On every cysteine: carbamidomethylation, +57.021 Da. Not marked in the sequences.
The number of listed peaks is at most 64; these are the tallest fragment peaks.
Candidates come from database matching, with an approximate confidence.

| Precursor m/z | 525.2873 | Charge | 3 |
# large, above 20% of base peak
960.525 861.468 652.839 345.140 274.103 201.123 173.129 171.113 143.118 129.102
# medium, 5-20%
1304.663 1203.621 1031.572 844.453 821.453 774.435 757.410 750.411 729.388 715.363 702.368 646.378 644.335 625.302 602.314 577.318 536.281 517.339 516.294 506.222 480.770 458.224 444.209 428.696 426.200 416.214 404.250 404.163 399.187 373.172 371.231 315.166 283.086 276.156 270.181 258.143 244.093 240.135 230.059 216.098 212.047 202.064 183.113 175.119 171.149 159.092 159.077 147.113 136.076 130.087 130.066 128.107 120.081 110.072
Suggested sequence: AVVTGDAVSQELKEK
Estimated probability: 99%
Modified residues: none; Molecular formula: C67H116N18O25; Theoretical neutral mass: 1572.8359 Da; Share of listed intensity explained: 74%; Bond coverage: 12 of 14; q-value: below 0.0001; Observed mass: 1572.840 Da; Order taken from the database: A1-V2, G5-D6
Assignments:
129.10: y1-18
130.07: y2-17^2
130.09: y1-17
143.12: a2
147.11: y1
159.08: int. TG
171.11: b2
173.13: int. VT-28
183.11: int. VT-18
201.12: int. VT
216.10: int. SQ
244.09: int. GDA
258.14: y2-18
270.18: b3
274.10: int. TGD
276.16: y2
315.17: int. VSQ
345.14: int. SQE
371.23: b4
373.17: int. VTGD
404.25: y3
444.21: int. VSQE
458.22: int. SQEL
480.77: y8^2
516.29: y9^2
517.34: y4
602.31: y11^2
646.38: y5
652.84: y12^2
702.37: y13^2
757.41: y6-17
774.44: y6
861.47: y7
1031.57: y9
1203.62: y11
1304.66: y12

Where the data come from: Enzyme: trypsin. Instrument: Q Exactive HF; fragmentation: HCD.